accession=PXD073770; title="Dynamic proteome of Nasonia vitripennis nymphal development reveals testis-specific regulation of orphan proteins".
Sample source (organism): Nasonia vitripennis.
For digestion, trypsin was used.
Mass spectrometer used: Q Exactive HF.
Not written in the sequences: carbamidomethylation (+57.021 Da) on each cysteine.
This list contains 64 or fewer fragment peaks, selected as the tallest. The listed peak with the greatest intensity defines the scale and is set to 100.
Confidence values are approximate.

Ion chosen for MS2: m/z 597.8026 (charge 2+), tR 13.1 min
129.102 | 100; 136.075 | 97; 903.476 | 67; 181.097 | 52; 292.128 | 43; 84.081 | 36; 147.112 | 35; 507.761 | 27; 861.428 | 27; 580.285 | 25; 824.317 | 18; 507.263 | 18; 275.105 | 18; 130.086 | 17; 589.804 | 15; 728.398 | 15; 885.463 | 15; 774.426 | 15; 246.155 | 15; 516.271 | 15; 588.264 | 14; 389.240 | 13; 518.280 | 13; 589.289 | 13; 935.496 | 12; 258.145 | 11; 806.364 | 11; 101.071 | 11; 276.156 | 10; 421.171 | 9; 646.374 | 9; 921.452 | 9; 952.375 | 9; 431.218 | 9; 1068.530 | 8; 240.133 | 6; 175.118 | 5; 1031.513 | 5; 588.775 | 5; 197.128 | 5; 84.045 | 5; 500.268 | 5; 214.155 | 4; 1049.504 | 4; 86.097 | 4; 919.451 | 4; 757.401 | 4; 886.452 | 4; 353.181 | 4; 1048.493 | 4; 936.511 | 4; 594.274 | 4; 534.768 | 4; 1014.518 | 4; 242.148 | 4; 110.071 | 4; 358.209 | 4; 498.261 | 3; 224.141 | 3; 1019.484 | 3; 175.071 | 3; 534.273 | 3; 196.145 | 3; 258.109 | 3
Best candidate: YQEQKELEK (prob. 0.99)
Elemental formula: C52H83N13O19
Theoretical neutral mass: 1193.5928 Da
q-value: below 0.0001
Species: Nasonia vitripennis
Precursor neutral mass: 1193.591 Da
Order taken from the database: none
Assignments: 84.045 is imm E-H2O, 84.081 is imm K-NH3, 86.097 is imm L/I, 101.071 is imm Q, 129.102 is y(1)-H2O, 130.086 is y(1)-NH3, 136.075 is imm Y, 147.112 is y(1), 258.109 is QE internal, 258.145 is y(2)-H2O, 275.105 is b(2)-NH3, 276.156 is y(2), 292.128 is b(2), 389.240 is y(3), 421.171 is b(3), 500.268 is y(4)-H2O, 507.263 is y(8)-H2O++, 507.761 is y(8)-NH3++, 516.271 is y(8)++, 518.280 is y(4), 589.289 is p-NH3++, 646.374 is y(5), 757.401 is y(6)-NH3, 774.426 is y(6), 806.364 is b(6), 885.463 is y(7)-H2O, 886.452 is y(7)-NH3, 903.476 is y(7), 919.451 is b(7), 1014.518 is y(8)-NH3, 1048.493 is b(8), 1049.504 is b(8) isotope